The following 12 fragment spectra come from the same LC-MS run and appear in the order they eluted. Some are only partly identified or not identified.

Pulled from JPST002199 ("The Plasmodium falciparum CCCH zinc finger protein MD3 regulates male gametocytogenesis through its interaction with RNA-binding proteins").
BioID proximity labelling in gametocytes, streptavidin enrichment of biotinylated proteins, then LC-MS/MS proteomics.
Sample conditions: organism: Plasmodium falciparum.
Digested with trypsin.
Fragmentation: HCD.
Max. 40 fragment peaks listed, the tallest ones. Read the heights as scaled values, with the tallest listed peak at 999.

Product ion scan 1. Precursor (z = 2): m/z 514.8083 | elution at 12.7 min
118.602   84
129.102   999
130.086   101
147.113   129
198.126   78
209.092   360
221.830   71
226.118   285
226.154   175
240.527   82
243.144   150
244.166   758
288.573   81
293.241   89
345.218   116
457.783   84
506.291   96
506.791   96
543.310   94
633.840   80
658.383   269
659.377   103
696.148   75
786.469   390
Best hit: NKKVDVTPK
Match probability: 0.95
Also possible: none
Fragment assignments:
y1-H2O 129.102
y1-NH3 130.086
y1 147.113
b2-NH3 226.118
y2-H2O 226.154
b2 243.144
y2 244.166
y3 345.218
y8++ 457.783
precursor-NH3++ 506.291
precursor-NH3++ isotope 506.791
y6 658.383
y7 786.469

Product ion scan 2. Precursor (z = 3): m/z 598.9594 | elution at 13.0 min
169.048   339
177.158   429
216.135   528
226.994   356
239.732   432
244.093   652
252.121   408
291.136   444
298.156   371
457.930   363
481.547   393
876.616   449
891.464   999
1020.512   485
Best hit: SKNESQTETNNTWKK
Match probability: 0.60
Also possible: none
Fragment assignments:
b2 216.135
y7 891.464
y8 1020.512

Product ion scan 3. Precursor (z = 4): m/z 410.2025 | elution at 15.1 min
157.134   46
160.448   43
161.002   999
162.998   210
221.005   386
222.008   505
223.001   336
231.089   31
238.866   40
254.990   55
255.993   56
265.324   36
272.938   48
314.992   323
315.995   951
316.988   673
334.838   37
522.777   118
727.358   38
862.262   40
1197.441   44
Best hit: unassigned

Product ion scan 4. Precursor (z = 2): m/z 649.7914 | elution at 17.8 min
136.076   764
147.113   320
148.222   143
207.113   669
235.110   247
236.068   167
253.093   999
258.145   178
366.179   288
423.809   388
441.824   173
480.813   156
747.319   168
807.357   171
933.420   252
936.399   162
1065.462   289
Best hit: DHIWNEDNQK
Match probability: 0.90
Also possible: none
Fragment assignments:
y1 147.113
b2 253.093
y2-NH3 258.145
b3 366.179
y6 747.319
y7 933.420

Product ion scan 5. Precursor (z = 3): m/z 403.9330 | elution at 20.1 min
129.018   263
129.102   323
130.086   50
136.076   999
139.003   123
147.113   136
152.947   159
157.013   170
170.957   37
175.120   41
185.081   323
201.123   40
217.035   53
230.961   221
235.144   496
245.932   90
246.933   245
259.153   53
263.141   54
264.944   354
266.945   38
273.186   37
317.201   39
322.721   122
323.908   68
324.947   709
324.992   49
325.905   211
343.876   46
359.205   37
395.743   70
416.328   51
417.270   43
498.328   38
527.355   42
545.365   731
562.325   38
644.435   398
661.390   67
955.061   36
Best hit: no peptide assigned

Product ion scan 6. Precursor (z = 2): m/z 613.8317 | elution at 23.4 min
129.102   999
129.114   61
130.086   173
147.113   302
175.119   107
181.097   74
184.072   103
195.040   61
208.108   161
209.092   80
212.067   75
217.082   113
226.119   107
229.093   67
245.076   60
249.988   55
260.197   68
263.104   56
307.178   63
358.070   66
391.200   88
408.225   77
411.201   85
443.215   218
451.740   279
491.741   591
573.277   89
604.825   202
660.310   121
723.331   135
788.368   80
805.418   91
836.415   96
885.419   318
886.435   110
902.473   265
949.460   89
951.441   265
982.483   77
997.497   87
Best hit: QPVPGQQMTLK
Match probability: 0.90
Also possible: none
Fragment assignments:
y1-H2O 129.102
y1-NH3 130.086
y1 147.113
b2-H2O 208.108
b2-NH3 209.092
b2 226.119
y2 260.197
b3-H2O 307.178
y8++ 451.740
precursor-H2O++ 604.825
y7 805.418
y8 902.473
b9-H2O 949.460
Apparently also in the isolation window: FKDLGEENFK, 2+, precursor 613.81. Ions: b3 391.200, y3 408.225, y6 723.331, y7 836.415, y8 951.441

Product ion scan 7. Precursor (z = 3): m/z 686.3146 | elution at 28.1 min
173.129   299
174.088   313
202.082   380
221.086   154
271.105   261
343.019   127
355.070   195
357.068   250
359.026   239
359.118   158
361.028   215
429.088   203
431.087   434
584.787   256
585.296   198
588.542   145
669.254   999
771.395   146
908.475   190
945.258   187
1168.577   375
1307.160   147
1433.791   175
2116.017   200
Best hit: NSSINDEEPYHYTNFVK
Match probability: 0.90
Also possible: none
Fragment assignments:
a2 174.088
b2 202.082
b3-H2O 271.105
int(NDE) 359.118
y9++ 584.787
y6 771.395
y7 908.475
y9 1168.577

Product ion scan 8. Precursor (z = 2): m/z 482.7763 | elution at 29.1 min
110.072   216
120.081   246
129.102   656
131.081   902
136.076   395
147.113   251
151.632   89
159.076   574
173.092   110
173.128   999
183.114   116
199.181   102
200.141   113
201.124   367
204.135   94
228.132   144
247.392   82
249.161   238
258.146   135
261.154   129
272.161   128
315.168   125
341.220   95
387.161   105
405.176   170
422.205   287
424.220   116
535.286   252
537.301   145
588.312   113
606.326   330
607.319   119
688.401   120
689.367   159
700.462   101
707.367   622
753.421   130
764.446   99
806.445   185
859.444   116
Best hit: no peptide assigned

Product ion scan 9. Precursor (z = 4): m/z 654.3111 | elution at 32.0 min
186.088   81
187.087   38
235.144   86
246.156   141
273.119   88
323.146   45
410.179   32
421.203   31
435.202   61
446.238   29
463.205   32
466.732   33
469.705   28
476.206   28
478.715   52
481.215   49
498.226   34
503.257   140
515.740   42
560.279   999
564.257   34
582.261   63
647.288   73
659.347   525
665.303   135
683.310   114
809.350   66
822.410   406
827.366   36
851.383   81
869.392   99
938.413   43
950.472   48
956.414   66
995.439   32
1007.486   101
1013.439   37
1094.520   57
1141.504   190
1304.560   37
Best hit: unassigned

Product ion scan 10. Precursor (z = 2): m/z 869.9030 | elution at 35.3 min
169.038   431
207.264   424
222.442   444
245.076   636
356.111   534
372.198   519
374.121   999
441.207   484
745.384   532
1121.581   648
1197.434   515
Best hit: EDEIMNYVNEIQNK
Match probability: 0.75
Also possible: none
Fragment assignments:
b2 245.076
b3-H2O 356.111
b3 374.121
y6 745.384
y9 1121.581

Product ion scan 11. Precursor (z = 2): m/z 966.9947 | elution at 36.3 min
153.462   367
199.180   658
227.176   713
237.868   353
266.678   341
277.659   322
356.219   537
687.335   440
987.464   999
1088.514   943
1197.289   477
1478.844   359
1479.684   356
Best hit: LLEVYNLTPEEENELK
Match probability: 0.90
Also possible: none
Fragment assignments:
a2 199.180
b2 227.176
b3 356.219
y8 987.464
y9 1088.514

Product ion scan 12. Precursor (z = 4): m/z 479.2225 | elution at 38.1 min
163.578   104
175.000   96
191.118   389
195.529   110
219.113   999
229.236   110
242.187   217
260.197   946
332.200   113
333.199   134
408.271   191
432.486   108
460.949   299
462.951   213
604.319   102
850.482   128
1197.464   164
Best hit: no peptide assigned